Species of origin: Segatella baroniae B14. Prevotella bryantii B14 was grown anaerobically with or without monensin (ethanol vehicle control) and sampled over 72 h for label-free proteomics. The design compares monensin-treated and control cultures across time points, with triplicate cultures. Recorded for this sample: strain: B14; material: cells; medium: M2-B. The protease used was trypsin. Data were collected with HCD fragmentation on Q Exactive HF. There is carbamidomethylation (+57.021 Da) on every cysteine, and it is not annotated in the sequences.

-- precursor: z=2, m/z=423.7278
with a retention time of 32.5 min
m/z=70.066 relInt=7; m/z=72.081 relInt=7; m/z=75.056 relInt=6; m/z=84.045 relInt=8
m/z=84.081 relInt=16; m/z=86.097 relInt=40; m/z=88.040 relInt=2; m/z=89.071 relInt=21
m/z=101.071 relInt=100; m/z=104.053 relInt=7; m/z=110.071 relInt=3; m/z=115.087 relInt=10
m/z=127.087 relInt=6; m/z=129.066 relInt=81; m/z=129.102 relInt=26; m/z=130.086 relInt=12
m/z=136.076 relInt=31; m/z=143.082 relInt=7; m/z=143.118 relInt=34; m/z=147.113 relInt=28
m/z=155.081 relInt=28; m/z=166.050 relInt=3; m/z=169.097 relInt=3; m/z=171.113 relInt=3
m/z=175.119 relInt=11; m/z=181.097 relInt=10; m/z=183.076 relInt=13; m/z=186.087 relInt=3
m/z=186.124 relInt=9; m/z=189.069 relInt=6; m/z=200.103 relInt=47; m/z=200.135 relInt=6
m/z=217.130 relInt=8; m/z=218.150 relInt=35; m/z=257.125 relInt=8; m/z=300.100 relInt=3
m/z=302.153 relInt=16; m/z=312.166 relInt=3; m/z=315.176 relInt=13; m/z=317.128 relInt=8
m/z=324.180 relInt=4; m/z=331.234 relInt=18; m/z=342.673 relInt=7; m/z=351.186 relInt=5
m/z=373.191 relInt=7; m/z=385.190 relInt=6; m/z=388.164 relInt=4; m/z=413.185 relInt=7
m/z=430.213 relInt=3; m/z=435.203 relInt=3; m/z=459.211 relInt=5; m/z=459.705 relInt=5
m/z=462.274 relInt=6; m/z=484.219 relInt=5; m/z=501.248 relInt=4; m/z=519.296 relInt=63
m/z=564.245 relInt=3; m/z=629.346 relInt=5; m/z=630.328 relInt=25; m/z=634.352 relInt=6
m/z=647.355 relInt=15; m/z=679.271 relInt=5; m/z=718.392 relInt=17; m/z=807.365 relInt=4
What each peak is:
| m/z | ion |
|---|---|
| 147.113 | y1 |
| 218.150 | y2 |
| 331.234 | y3 |
| 462.274 | y4 |
| 519.296 | y5 |
| 647.355 | y6 |
| 324.180 | y6^2 |
| 718.392 | y7 |
| 129.066 | b2 |
| 200.103 | b3 |
| 129.102 | y1-H2O |
| 130.086 | y1-NH3 |
| 630.328 | y6-NH3 |
| 351.186 | y7-NH3^2 |
| 101.071 | a2 |
| 115.087 | internal-AA-CO |
| 143.082 | internal-AA |
| 186.087 | internal-QG |
| 189.069 | internal-GM |
| 257.125 | internal-AQG |
| 302.153 | internal-GML |
| 317.128 | internal-QGM |
| 373.191 | internal-GMLA |
| 388.164 | internal-AQGM |
| 430.213 | internal-QGML |
| 84.045 | imm Q-NH3 |
| 84.081 | imm K-NH3 |
| 86.097 | imm L/I |
| 104.053 | imm M |
Candidate sequences: {"GAAQGMLAK": 0.99}
PTMs: none
Molecular formula: C35H63N11O11S
Theoretical neutral mass: 845.4429 Da
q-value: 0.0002
Probable second peptide in the scan: GIYQKDEMER, 3+, precursor 423.54. Ions: b2 171.113, y1 175.119, y3 435.203, y4 564.245, y5 679.271, y6 807.365